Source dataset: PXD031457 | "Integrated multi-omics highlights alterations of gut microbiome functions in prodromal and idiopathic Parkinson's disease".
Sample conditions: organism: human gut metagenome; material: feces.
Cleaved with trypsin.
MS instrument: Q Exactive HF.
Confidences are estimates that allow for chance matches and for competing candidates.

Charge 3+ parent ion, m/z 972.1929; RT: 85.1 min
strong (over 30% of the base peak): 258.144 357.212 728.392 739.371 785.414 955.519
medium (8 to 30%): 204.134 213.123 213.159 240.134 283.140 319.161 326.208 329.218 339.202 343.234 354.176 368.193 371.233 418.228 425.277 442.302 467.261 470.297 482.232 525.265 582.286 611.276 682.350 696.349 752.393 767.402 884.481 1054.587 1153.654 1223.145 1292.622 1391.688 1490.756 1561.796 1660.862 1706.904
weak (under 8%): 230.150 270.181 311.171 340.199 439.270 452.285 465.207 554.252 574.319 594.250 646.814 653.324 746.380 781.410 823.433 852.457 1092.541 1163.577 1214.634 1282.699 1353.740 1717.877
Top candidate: SGIVLPGQAQEKPQQAEVVAVGPGGVVDGK
Assignment confidence: very strong, 99%
Modified residues: none
Elemental formula: C127H212N36O42
Intensity explained: 71%
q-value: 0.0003
Neutral mass: 2913.557 Da
Stretches of unproven order: S1-I3, P6-K12, P13-Q15, P23-G24, G25-V26, G29-K30
Assignments: [(258.14, "b(3)"), (785.41, "y(9)"), (357.21, "b(4)"), (728.39, "y(8)"), (955.52, "y(11)"), (884.48, "y(10)"), (1223.15, "y(25)^2+"), (442.30, "a(5)"), (329.22, "a(4)"), (611.28, "int(PGQAQE)"), (1054.59, "y(12)"), (1706.90, "y(18)"), (418.23, "y(4)"), (283.14, "int(PGQ)"), (470.30, "b(5)"), (354.18, "int(PQQ)"), (319.16, "y(3)"), (204.13, "y(2)"), (339.20, "b(4)-H2O"), (482.23, "int(PGQAQ)"), (767.40, "y(9)-H2O"), (525.27, "int(PGGVVD)"), (240.13, "b(3)-H2O"), (213.16, "int(IV)"), (1153.65, "y(13)"), (574.32, "y(6)"), (230.15, "a(3)"), (653.32, "int(PQQAEV)"), (311.17, "int(VGPG)"), (1282.70, "y(14)"), (270.18, "int(GIV)"), (452.29, "b(5)-H2O"), (1214.63, "y(25)-NH3^2+"), (1353.74, "y(15)"), (554.25, "int(PQQAE)")]